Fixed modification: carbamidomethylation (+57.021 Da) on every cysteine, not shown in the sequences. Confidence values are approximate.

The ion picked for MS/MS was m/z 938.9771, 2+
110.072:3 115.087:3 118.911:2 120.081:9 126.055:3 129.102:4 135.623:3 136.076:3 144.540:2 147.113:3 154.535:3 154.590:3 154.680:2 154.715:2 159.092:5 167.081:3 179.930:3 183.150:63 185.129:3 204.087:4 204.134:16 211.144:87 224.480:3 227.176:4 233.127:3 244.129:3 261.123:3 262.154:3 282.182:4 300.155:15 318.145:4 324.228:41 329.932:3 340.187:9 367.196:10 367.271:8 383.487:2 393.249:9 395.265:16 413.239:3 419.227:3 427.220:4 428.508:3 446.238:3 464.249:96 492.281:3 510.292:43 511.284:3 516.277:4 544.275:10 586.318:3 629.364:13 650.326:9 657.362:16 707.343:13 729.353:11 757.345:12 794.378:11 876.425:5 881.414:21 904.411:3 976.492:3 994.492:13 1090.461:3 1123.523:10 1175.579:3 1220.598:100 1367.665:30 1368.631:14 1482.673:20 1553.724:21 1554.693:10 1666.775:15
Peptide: PLLADFPELSSGWPYGK
Confidence in the match: confident, 99%
Mods: none; Precursor error: -0.6 ppm; Explained intensity: 82%; Protein match: Myofilin (ANN_18569, A0ABQ8SQC6); Organism: Periplaneta americana; Measured neutral mass: 1875.940 Da
Interpreted peaks: 120.081 = immonium F; 129.102 = y1-H2O+; 136.076 = immonium Y; 147.113 = y1+; 159.092 = immonium W; 183.150 = a2+; 185.129 = int(LA); 204.134 = y2+; 211.144 = b2+; 227.176 = int(LL); 233.127 = int(PY-CO); 261.123 = int(PY); 300.155 = int(LAD); 318.145 = int(PYG); 324.228 = b3+; 340.187 = int(PEL); 367.196 = y3+; 367.271 = a4+; 395.265 = b4+; 413.239 = int(LLAD); 427.220 = int(PELS); 446.238 = y4-H2O+; 464.249 = y4+; 492.281 = b5-H2O+; 510.292 = b5+; 629.364 = a6+; 650.326 = y5+; 657.362 = b6+; 707.343 = y6+; 794.378 = y7+; 881.414 = y8+; 976.492 = y9-H2O+; 994.492 = y9+; 1123.523 = y10+; 1220.598 = y11+; 1367.665 = y12+; 1482.673 = y13+; 1553.724 = y14+

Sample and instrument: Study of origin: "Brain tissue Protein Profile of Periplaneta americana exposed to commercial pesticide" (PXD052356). Sample source (organism): Periplaneta americana. Recorded for this sample: material: brain tissue; treatment: commercial pesticide (Laxman Rekha). Digestion: trypsin. Fragmentation: HCD; instrument: Q Exactive.